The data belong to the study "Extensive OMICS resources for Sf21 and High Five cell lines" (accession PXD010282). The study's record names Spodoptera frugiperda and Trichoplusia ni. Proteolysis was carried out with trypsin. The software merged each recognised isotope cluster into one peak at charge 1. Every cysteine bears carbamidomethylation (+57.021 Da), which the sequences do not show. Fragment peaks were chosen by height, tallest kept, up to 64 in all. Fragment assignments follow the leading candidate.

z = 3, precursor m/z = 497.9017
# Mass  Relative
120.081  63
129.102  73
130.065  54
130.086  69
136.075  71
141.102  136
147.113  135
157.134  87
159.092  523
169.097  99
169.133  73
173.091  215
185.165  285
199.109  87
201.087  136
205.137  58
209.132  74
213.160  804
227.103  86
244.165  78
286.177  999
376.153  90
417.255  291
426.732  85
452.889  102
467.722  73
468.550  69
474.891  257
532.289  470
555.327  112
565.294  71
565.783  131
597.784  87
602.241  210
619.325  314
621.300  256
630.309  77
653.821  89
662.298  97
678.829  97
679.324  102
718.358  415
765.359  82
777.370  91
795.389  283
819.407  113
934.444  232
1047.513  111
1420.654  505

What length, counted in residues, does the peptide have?
Residue count: 12.

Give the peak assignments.
- 147.113: y1+ +K
- 417.255: y3+ +NR
- 209.132: y3++
- 532.289: y4+ +D
- 718.358: y5+ +W
- 819.407: y6+ +T
- 934.444: y7+ +D
- 467.722: y7++
- 1047.513: y8+ +L
- 597.784: y9++ +M[Oxidation]
- 662.298: y10++ +E
- 1420.654: y11+ +P
- 169.097: b2+ +AP
- 129.102: y1-H2O+
- 130.086: y1-NH3+
- 565.783: y9-CH4SO++
- 141.102: a2+
- 376.153: internal M[Oxidation]LD
- 159.092: W immonium

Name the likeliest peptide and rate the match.
APEM[Oxidation]LDTWDNRK
Chance of being right: 99%

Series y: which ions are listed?
y1, y3, y4, y5, y6, y7, y8, y9, y10 and y11.

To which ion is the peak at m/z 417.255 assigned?
You are looking at y3+ at m/z 417.255, which corresponds to the last 3 residues (NRK), charge 1+.

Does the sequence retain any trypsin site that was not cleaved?
1 missed, following R11.